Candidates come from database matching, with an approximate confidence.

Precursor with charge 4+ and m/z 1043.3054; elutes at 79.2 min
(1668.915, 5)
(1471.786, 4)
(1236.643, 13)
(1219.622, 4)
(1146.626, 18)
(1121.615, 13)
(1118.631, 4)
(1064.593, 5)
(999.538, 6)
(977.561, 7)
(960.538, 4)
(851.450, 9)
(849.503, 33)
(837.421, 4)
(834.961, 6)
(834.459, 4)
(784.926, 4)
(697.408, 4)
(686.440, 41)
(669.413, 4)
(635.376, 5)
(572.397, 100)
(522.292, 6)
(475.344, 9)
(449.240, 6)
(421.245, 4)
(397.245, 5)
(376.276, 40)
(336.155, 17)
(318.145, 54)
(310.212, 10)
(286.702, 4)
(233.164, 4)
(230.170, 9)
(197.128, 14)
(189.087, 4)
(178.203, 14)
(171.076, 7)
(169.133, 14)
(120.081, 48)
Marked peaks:
| m/z | ion |
|---|---|
| 120.081 | imm. F |
| 169.133 | int(PV-CO) |
| 171.076 | b2-H2O |
| 189.087 | b2 |
| 197.128 | int(PV) |
| 230.170 | intact tag |
| 286.702 | y3²⁺ |
| 310.212 | int(LPV) |
| 318.145 | b3-H2O |
| 336.155 | b3 |
| 376.276 | y1 |
| 397.245 | int(PVLS) |
| 421.245 | a4 |
| 449.240 | b4 |
| 475.344 | y2 |
| 522.292 | int(PPEVV) |
| 572.397 | y3 |
| 635.376 | int(PPEVVL) |
| 669.413 | y4-NH3 |
| 686.440 | y4 |
| 849.503 | y5 |
| 960.538 | y6-NH3 |
| 977.561 | y6 |
| 1064.593 | y7 |
| 1121.615 | y8 |
| 1219.622 | y9-NH3 |
| 1236.643 | y9 |
Proposed sequence: STFLPVLSSVQNLAHPPEVVLTDFQTLDGSQYNPVK[TMT6plex]
Assignment confidence: 90%
Calculated mass: 4169.1888 Da | Intensity explained: 85% | Backbone bonds with an ion: 12 of 35 | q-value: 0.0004 | Observed mass: 4169.192 Da

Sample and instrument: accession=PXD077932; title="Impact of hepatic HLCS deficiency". Material from Mus musculus was analysed. Conditions of this sample: run type: fraction series; material: liver; genotype: Hlcs floxed; time: 24 h fasted; tmt mix: eGFP-injected control and iCre-injected Hlcs liver knockout; fraction: 8. The digest was prepared with trypsin. Spectra were acquired by HCD fragmentation; the instrument was Orbitrap Fusion Lumos.